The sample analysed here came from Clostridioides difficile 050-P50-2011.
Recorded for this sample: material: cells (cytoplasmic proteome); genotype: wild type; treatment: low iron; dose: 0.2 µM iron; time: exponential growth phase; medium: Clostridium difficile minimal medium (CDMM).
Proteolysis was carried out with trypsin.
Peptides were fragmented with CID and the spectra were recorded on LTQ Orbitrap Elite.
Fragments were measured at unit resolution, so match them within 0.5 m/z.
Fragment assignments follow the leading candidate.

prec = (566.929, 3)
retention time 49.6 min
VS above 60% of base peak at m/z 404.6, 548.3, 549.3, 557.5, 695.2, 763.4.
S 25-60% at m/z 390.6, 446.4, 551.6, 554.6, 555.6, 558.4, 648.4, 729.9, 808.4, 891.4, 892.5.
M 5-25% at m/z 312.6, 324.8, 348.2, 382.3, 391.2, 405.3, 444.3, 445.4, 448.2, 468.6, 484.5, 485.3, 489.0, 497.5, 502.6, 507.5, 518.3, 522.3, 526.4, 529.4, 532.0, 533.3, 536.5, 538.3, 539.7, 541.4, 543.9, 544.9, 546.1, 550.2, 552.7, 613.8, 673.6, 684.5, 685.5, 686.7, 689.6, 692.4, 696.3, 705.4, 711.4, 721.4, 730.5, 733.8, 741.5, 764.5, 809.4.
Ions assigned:
382.3 y7++
404.6 b7++
446.4 y8++
526.4 b9++
533.3 y5-H2O
538.3 y10++
648.4 y6
695.2 b6
696.3 b6 iso1
741.5 b13++
763.4 y7
764.5 y7 iso1
808.4 b7
809.4 b7 iso1
891.4 y8
892.5 y8 iso1
Sequence: M[Oxidation]LSEM[Oxidation]AIQDPEGFAK (99%)
Mods: oxidation on M1 and oxidation on M5
Molecular formula: C72H115N17O26S2
Share of listed intensity explained: 36%
Protein match: Large ribosomal subunit protein bL20 (rplT, Q189N4)
Position in protein: 94-108
Taxon: Clostridioides difficile
Neutral mass: 1697.765 Da